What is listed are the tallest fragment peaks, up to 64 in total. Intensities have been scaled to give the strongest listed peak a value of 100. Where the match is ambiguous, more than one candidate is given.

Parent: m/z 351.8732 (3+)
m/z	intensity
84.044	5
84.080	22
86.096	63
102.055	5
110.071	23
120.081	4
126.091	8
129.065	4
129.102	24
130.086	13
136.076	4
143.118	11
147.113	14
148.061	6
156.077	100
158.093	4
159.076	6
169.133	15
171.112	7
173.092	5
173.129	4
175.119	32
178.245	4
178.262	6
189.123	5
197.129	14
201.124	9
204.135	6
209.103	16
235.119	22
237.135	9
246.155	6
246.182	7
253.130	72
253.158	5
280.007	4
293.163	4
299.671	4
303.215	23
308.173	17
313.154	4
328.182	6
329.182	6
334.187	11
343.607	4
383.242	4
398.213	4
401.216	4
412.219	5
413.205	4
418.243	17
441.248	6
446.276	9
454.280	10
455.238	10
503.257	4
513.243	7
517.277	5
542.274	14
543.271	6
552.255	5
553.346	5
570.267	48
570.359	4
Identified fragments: y1+ +K at 147.113 | y2+ +V at 246.182 | y3+ +H at 383.242 | y4+ +A at 454.280 | y5+ +V at 553.346 | b1+ +(+42.01)-K at 171.112 | b3+ +SA at 329.182 | y1-H2O+ at 129.102 | y1-NH3+ at 130.086 | b4-H2O+ at 412.219 | b4-NH3+ at 413.205 | a1+ at 143.118 | immonium K-NH3 at 84.080 | immonium H at 110.071
Match: (+42.01)-KSATAVAHVK
ID confidence: less likely
Observed mass: 1052.598 Da

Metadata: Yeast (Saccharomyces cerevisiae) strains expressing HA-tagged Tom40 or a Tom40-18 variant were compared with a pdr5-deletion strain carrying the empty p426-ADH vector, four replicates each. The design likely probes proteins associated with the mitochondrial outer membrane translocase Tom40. Sample conditions: organism: Saccharomyces cerevisiae. The proteins were cleaved with trypsin. Acquired with HCD fragmentation.